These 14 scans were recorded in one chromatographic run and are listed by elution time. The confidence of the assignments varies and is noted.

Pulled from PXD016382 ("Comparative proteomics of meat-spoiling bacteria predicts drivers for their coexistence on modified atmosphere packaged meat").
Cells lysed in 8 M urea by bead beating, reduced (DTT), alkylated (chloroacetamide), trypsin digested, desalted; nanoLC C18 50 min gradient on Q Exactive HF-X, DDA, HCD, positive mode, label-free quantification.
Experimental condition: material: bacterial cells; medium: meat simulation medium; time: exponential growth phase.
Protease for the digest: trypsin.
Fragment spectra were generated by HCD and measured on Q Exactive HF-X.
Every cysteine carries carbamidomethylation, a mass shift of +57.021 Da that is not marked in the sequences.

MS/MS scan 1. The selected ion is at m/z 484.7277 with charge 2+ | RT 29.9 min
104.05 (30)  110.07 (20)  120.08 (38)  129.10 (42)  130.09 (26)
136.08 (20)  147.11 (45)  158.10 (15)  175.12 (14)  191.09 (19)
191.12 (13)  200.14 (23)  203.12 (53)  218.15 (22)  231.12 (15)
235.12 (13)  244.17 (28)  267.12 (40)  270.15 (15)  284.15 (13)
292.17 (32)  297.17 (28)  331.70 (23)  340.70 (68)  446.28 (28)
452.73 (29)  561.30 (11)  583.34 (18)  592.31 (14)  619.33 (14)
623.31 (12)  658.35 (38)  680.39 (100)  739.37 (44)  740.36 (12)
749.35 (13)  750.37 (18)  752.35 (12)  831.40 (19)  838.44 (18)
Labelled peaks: {"y1": 147.11, "y5": 619.33, "y6": 750.37, "y1-NH3": 130.09, "a2": 191.09, "imm(M)": 104.05}
Interpretation: M(ox)AMNQMVK
Assignment confidence: 75%
Other candidates: MAM(ox)NQMVK [10%]

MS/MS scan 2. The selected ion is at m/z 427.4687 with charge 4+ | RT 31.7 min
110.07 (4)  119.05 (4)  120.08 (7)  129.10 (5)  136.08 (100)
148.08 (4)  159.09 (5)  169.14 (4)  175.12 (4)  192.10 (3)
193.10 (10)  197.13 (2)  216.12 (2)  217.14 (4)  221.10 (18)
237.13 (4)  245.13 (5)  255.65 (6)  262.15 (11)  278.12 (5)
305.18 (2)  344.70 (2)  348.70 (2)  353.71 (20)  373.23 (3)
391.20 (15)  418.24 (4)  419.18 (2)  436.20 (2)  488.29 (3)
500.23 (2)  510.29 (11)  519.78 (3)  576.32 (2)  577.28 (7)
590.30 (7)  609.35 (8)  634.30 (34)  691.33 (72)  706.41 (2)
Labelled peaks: {"y1": 175.12, "y3": 391.20, "b5": 500.23, "imm(H)": 110.07, "imm(Y)": 136.08}
Interpretation: AGHAYIPVDGHTPSER
Assignment confidence: 60%
Other candidates: other [40%]

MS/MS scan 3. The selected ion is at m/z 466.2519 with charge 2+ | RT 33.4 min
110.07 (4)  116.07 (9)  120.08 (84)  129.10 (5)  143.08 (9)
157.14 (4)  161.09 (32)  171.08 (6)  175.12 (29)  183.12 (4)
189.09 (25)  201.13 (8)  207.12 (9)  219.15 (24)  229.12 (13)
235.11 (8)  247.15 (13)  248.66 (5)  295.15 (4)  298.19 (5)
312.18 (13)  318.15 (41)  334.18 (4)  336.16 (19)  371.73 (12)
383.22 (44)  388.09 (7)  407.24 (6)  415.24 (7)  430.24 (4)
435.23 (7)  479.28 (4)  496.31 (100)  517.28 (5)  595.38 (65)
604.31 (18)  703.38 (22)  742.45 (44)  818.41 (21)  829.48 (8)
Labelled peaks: {"y1": 175.12, "y4": 517.28, "y5": 604.31, "y6": 703.38, "y7": 818.41, "b2": 229.12, "a2": 201.13}
Interpretation: IDVSNVER
Assignment confidence: 99%
Other candidates: none found
Likely also present: TSFVIAHR (2+), giving b2 189.09, y2 312.18, b3 336.16, y3 383.22, b4 435.23, y4 496.31, y5 595.38, y6 742.45, y7 829.48

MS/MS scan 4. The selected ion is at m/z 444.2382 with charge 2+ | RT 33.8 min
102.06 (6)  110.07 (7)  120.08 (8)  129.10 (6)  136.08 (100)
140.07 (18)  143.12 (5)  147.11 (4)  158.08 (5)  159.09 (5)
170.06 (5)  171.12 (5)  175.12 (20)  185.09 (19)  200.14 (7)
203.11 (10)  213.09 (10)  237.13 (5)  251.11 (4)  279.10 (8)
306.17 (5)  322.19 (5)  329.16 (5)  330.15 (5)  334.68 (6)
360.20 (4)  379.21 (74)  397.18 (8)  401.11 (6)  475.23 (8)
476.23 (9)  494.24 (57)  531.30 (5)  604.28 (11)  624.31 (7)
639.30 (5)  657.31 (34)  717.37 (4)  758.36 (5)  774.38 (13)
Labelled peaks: {"y1": 175.12, "y3": 360.20, "y4": 475.23, "y5": 604.28, "y6": 717.37, "y7": 774.38, "b2": 171.12, "a2": 143.12, "imm(E)": 102.06}
Interpretation: LGLEDANR
Assignment confidence: 90%
Other candidates: none found

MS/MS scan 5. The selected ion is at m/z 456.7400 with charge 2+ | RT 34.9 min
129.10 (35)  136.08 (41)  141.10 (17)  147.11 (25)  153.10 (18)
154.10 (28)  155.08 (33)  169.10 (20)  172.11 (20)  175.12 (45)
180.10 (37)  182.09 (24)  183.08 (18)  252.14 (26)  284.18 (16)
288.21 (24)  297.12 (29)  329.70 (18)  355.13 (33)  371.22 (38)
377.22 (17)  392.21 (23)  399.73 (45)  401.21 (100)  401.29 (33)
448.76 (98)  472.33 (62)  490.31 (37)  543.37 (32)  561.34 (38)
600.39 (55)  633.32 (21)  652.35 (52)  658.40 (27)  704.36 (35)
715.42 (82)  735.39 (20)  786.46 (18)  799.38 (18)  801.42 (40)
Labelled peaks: {"y1": 175.12, "y5": 652.35, "y6": 799.38, "imm(Y)": 136.08}
Interpretation: IM(ox)NYLSR
Assignment confidence: 90%
Other candidates: none found

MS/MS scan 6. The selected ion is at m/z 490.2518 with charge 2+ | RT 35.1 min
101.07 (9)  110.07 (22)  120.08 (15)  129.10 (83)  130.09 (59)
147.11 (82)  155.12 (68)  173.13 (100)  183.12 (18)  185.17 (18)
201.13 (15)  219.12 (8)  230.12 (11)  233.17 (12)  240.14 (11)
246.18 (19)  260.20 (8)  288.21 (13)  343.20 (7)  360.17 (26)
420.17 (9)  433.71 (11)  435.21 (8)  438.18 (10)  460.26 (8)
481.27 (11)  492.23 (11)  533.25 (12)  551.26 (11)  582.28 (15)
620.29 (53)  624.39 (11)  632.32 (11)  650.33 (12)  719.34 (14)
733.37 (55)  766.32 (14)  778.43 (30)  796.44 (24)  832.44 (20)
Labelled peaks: {"y1": 147.11, "y3": 435.21, "y4": 582.28, "y5": 719.34, "y5++": 360.17, "y6++": 433.71, "y1-H2O": 129.10, "y1-NH3": 130.09, "a2": 233.17, "imm(Q)": 101.07, "imm(H)": 110.07, "imm(F)": 120.08}
Interpretation: IFHFCQK
Assignment confidence: 99%
Other candidates: none found

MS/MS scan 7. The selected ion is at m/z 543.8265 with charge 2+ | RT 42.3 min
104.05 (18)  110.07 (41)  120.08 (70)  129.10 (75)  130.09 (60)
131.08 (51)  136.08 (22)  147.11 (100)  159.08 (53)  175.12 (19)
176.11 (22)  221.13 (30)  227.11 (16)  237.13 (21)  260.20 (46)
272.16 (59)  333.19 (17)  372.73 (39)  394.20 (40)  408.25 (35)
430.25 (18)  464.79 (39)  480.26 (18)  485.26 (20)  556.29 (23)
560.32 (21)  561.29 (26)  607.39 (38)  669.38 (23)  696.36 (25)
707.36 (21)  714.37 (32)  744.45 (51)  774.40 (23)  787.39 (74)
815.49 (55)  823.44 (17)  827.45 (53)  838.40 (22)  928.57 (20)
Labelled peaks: {"y1": 147.11, "y2": 260.20, "y5": 607.39, "y6": 744.45, "y6++": 372.73, "y7": 815.49, "y7++": 408.25, "y8": 928.57, "y8++": 464.79, "b2": 159.08, "b3": 272.16, "b5": 480.26, "b7": 714.37, "b8": 827.45, "y1-H2O": 129.10, "y1-NH3": 130.09, "b7-H2O": 696.36, "a2": 131.08, "HSFI internal": 485.26, "imm(H)": 110.07, "imm(F)": 120.08}
Interpretation: SALAHSFIIK
Assignment confidence: 99%
Other candidates: none found

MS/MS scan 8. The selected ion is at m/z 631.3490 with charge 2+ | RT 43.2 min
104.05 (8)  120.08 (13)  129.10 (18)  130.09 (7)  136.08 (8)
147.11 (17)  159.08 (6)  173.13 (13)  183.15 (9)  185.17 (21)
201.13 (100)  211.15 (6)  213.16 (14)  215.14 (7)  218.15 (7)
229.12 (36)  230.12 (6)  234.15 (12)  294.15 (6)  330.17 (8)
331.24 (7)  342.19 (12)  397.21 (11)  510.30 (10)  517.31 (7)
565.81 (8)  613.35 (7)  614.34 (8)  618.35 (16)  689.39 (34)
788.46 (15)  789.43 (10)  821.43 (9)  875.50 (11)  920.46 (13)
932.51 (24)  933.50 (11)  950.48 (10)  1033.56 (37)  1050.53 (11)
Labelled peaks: {"y1": 147.11, "y2": 218.15, "y3": 331.24, "y5": 517.31, "y6": 618.35, "y7": 689.39, "y8": 788.46, "y9": 875.50, "y10": 932.51, "y11": 1033.56, "b2": 229.12, "b3": 330.17, "y1-H2O": 129.10, "y1-NH3": 130.09, "a2": 201.13, "TG internal": 159.08, "IT internal": 215.14}
Interpretation: DITGSVATADLAK
Assignment confidence: 90%
Other candidates: none found

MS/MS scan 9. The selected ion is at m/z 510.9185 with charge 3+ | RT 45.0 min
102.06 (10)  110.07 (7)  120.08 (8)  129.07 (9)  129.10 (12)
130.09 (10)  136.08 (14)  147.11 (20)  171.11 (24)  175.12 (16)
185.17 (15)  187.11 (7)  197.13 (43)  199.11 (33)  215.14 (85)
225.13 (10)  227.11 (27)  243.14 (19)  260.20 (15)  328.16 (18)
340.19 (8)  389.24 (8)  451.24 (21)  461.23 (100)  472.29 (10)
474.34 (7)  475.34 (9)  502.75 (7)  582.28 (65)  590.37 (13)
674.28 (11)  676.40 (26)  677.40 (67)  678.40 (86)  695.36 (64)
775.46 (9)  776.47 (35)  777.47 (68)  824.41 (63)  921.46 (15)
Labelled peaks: {"y1": 147.11, "y1-NH3": 130.09, "imm(H)": 110.07}
Interpretation: LDGCHM(ox)WNLLQK
Assignment confidence: 60%
Other candidates: other [40%]

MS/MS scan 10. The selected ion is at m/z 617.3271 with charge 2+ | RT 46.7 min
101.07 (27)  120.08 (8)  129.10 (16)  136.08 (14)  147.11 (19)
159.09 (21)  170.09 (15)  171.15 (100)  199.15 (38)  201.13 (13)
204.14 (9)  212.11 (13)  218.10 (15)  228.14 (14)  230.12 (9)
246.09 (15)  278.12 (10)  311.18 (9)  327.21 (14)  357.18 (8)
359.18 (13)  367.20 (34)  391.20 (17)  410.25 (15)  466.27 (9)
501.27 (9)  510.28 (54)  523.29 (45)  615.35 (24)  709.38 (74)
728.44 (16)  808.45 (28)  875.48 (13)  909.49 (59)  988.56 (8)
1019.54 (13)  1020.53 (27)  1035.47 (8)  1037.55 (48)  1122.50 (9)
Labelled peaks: {"y1": 147.11, "y2": 204.14, "y7": 615.35, "y8": 728.44, "y9": 875.48, "y10": 988.56, "b2": 246.09, "b3": 359.18, "y1-H2O": 129.10, "b7-CH4SO": 709.38, "a2": 218.10}
Interpretation: NMLM(ox)IGPTGVGK
Assignment confidence: 90%
Other candidates: none found

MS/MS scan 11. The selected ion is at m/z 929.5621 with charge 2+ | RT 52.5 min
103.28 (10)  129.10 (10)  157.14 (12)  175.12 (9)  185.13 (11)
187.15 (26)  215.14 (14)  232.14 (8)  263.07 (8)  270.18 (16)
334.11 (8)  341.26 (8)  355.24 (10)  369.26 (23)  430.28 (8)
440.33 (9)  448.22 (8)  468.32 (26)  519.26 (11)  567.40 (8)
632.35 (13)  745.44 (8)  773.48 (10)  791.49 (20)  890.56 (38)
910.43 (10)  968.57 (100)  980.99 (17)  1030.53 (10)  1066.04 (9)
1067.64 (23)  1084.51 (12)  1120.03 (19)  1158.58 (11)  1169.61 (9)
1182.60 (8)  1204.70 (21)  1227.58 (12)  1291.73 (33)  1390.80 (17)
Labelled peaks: {"y1": 175.12, "y4": 430.28, "y9": 968.57, "y10": 1067.64, "y11": 1204.70, "y12": 1291.73, "y13": 1390.80, "y14++": 745.44, "b3": 270.18, "b4": 369.26, "b5": 468.32, "b6": 567.40, "b8": 791.49, "b9": 890.56, "b8-H2O": 773.48, "a4": 341.26, "a5": 440.33, "IA-CO internal": 157.14, "IA internal": 185.13, "GVVV internal": 355.24}
Interpretation: LGVVVVSHVPQIAEGVVR
Assignment confidence: 99%
Other candidates: none found

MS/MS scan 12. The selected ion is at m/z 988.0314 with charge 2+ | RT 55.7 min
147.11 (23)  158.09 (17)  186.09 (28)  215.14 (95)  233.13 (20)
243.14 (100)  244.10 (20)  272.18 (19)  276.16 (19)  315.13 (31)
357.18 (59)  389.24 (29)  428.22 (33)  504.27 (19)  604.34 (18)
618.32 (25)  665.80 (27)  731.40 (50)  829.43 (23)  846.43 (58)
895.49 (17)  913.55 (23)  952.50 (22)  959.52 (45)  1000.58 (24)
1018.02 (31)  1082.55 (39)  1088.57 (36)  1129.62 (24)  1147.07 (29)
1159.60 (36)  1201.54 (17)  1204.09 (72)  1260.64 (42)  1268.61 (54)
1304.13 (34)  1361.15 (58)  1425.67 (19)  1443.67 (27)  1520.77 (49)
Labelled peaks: {"y1": 147.11, "y6": 604.34, "y9": 913.55, "y10": 1000.58, "y11": 1129.62, "b7": 846.43, "y16-H2O++": 829.43, "a2": 272.18}
Interpretation: WLQGM(ox)TLESPVISADALK
Assignment confidence: 90%
Other candidates: none found

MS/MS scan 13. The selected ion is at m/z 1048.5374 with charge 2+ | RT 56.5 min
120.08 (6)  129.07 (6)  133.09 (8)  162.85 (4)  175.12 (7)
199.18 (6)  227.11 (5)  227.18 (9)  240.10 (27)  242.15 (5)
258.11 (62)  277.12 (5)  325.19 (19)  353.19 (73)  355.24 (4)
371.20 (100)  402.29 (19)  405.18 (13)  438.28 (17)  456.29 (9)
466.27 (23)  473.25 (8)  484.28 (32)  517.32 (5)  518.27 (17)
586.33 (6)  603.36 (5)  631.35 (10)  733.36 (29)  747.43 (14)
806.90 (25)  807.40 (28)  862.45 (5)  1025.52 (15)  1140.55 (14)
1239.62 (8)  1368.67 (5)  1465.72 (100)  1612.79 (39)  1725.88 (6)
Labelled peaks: {"y1": 175.12, "y3": 402.29, "y4": 517.32, "y6": 747.43, "y7": 862.45, "y8": 1025.52, "y9": 1140.55, "y10": 1239.62, "y11": 1368.67, "y12": 1465.72, "y12++": 733.36, "y13": 1612.79, "y13++": 806.90, "y14": 1725.88, "b2": 258.11, "b3": 371.20, "b4": 484.28, "b5": 631.35, "b2-H2O": 240.10, "b3-H2O": 353.19, "b4-H2O": 466.27, "a4": 456.29, "a5": 603.36, "LI-CO internal": 199.18, "PE internal": 227.11, "LI internal": 227.18, "QL internal": 242.15, "QLI internal": 355.24, "FPEV internal": 473.25, "imm(F)": 120.08, "y13++ isotope": 807.40}
Interpretation: EQLIFPEVDYDMVDKVR
Assignment confidence: 99%
Other candidates: none found

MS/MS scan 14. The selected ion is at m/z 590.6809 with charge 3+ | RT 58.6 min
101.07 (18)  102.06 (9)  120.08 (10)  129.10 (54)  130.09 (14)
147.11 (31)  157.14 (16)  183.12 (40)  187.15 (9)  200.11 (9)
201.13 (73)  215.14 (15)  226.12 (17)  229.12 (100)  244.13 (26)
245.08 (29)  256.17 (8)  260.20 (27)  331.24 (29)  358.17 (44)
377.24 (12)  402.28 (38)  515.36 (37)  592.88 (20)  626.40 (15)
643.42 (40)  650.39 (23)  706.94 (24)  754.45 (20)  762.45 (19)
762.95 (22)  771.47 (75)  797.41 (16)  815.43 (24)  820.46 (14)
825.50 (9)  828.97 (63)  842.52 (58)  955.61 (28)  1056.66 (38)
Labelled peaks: {"y1": 147.11, "y2": 260.20, "y3": 331.24, "y4": 402.28, "y5": 515.36, "y6": 643.42, "y8": 842.52, "y9": 955.61, "y10": 1056.66, "y11++": 592.88, "y12++": 650.39, "y13++": 706.94, "y14++": 771.47, "y15++": 828.97, "b2": 229.12, "b3": 358.17, "b7": 815.43, "y1-H2O": 129.10, "y1-NH3": 130.09, "y6-NH3": 626.40, "y7-NH3": 754.45, "y8-NH3": 825.50, "y14-H2O++": 762.45, "y14-NH3++": 762.95, "y15-NH3++": 820.46, "b7-H2O": 797.41, "a2": 201.13, "TI-CO internal": 187.15, "AQ internal": 200.11, "TI internal": 215.14, "DK internal": 244.13, "DE internal": 245.08, "LAA internal": 256.17, "imm(Q)": 101.07, "imm(E)": 102.06}
Interpretation: LDELDKTIAQQLAALK
Assignment confidence: 99%
Other candidates: none found